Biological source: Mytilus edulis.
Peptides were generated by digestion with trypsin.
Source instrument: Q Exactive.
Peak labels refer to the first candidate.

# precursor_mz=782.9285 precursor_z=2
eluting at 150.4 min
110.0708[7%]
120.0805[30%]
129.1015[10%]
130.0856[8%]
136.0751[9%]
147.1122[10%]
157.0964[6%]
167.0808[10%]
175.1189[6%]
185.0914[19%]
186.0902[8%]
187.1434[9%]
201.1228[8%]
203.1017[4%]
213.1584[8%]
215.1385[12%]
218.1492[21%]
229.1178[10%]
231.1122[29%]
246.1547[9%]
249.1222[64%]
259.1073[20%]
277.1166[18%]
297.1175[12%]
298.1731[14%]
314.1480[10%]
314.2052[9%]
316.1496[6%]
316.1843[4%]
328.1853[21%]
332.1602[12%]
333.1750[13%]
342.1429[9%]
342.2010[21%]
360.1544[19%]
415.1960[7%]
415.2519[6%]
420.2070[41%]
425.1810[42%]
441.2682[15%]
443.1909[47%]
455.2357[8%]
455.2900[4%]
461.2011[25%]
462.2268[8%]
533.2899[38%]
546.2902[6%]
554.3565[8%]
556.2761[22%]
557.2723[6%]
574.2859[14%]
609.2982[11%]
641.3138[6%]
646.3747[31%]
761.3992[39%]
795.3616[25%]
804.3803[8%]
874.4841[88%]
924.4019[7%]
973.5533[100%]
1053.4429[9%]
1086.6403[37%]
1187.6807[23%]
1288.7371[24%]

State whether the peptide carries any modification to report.
Negative.

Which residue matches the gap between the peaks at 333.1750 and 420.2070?
Spacing 87.0320 -> serine (S), residue mass 87.0320.

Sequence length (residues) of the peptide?
Residues: 14.

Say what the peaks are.
120.0805 [F immonium], 129.1015 [y1-H2O], 130.0856 [y1-NH3], 147.1122 [y1], 185.0914 [TT-H2O internal], 187.1434 [TL-CO internal], 201.1228 [y2-NH3], 203.1017 [TT internal], 213.1584 [LV internal], 215.1385 [TL internal], 218.1492 [y2], 229.1178 [ID internal], 249.1222 [a2], 259.1073 [b2-H2O], 277.1166 [b2], 298.1731 [TTL-H2O internal], 314.2052 [TLV internal], 316.1496 [y3-NH3], 316.1843 [TTL internal], 328.1853 [VID internal], 333.1750 [y3], 342.2010 [IDI internal], 360.1544 [b3-H2O], 415.2519 [TTLV internal], 420.2070 [y4], 441.2682 [LVID internal], 461.2011 [b4-H2O], 533.2899 [y5], 574.2859 [b5-H2O], 646.3747 [y6], 761.3992 [y7], 874.4841 [y8], 973.5533 [y9], 1086.6403 [y10], 1187.6807 [y11], 1288.7371 [y12]

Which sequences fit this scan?
EFTTLVIDILSDAK
Estimated confidence: firm, 99%
Other candidates: none
Likely also present: AFVHWYVGEGM[+15.9949]EEGEFSEAR, 3+, precursor 782.68. Ions: 175.1189 [y1], 246.1547 [y2], 455.2357 [b4], 462.2268 [y4], 609.2982 [y5], 641.3138 [b5], 795.3616 [y7], 804.3803 [b6], 924.4019 [y8], 1053.4429 [y9]